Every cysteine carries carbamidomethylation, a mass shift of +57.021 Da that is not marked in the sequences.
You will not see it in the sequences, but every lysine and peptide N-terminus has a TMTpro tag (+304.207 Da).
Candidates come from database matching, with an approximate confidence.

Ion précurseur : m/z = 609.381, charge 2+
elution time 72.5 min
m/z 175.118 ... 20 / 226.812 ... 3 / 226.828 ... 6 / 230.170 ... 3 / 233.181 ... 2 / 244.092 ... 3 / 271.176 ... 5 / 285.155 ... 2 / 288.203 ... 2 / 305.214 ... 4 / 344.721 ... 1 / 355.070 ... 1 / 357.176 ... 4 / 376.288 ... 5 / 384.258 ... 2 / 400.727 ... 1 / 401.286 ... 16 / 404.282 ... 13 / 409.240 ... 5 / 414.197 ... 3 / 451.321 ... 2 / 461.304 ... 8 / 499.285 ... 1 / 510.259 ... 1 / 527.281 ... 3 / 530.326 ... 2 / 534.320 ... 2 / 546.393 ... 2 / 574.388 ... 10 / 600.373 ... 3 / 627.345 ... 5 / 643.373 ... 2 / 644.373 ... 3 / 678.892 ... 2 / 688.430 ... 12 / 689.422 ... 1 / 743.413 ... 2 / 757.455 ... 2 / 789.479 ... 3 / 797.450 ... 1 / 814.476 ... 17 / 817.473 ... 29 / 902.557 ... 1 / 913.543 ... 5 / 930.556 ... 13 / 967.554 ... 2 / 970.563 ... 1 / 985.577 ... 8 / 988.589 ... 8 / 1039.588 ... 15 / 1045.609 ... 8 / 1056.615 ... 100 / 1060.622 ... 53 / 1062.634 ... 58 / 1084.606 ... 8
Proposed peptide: VGINELLR
How sure: 0.99
Modifications: only the fixed ones | Intensity explained: 38% | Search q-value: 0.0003 | Measured neutral mass: 1216.747 Da | Residues the ladder does not order: none
Peak identities:
- 175.118: y1
- 271.176: y2-NH3
- 285.155: int GIN
- 288.203: y2
- 305.214: cleaved tag
- 357.176: int INE
- 376.288: a1
- 384.258: y3-NH3
- 401.286: y3
- 404.282: b1
- 414.197: int GINE
- 461.304: b2
- 530.326: y4
- 546.393: a3
- 574.388: b3
- 600.373: precursor-H2O++
- 627.345: y5-NH3
- 644.373: y5
- 688.430: b4
- 757.455: y6
- 789.479: a5
- 797.450: y7-NH3
- 814.476: y7
- 817.473: b5
- 902.557: a6
- 930.556: b6

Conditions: The digestion used trypsin. The instrument was Orbitrap Fusion Lumos.